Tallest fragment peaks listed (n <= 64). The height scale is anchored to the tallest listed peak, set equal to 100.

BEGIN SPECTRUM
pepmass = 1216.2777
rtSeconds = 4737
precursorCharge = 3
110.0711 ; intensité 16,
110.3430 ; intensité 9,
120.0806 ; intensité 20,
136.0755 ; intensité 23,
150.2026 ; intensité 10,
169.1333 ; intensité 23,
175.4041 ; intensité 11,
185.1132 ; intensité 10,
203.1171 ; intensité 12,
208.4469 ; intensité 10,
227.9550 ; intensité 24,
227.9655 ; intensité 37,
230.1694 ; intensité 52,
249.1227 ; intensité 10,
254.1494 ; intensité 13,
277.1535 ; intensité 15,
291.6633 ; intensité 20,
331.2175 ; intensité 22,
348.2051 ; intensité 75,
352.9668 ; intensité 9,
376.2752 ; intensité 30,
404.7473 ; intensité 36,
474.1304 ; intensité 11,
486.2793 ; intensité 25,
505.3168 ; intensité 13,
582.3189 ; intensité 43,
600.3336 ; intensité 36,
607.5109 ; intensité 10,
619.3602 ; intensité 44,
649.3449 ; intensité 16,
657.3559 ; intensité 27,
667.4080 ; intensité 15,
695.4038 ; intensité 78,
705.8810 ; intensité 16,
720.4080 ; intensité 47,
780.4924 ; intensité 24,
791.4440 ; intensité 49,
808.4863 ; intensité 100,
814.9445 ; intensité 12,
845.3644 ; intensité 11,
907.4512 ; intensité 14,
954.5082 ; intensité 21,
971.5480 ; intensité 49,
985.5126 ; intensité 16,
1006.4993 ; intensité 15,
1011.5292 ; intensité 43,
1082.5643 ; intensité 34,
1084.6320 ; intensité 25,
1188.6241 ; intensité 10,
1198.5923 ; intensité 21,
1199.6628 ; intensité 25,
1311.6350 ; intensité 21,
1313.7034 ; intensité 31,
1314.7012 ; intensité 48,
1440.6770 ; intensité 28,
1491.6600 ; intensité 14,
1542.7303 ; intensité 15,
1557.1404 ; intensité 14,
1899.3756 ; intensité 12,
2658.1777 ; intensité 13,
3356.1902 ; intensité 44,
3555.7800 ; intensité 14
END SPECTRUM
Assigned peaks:
y1+ +K(tmt)	376.28
y2+ +E	505.32
y3+ +N	619.36
y4+ +T	720.41
y5+ +A	791.44
y6+ +Y	954.51
y7+ +G	1011.53
y8+ +A	1082.56
y10+ +ND	1311.64
y11+ +E	1440.68
b1+ +(tmt)-T	331.22
b3+ +HN	582.32
b3++	291.66
b4+ +L	695.40
b4++	348.21
b5+ +I	808.49
b5++	404.75
b6+ +Y	971.55
b6++	486.28
b7+ +I	1084.63
b8+ +D	1199.66
b8++	600.33
b9+ +N	1313.70
b9++	657.36
b10++ +P	705.88
a4+	667.41
a5+	780.49
internal FT	249.12
internal PVG	254.15
internal IY	277.15
H immonium	110.07
F immonium	120.08
Y immonium	136.08
cleaved tag	230.17
b9+ M+1	1314.70
Best match: (tmt)-THNLIYIDNPVGTGFSFTENDAGYATNEK(tmt) - very high
PTMs: a TMT 6/10/11-plex tag on the N-terminus and a TMT 6/10/11-plex tag on K29 | Elemental formula: C157[13C]8H246N38[15N]2O53 | Theoretical neutral mass: 3645.7993 Da | Intensity explained: 74% | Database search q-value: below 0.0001 | Protein match: Carboxypeptidase (anon-WO02059370.13, Q9VDT5) | Taxon: Drosophila melanogaster | Measured neutral mass: 3645.811 Da | Stretches of unproven order: H2-N3, V11-T18, N20-D21

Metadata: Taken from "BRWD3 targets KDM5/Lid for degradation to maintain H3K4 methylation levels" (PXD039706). Species of origin: Drosophila melanogaster. Experimental condition: material: embryos; time: 18-24 h after egg laying; extract: anti-HA immunoprecipitation; mixed conditions: BRWD3-HA IP and Oregon-R control IP, 3 replicates each. Digestion enzyme: trypsin. Precursors were fragmented using HCD; instrument: Orbitrap Fusion.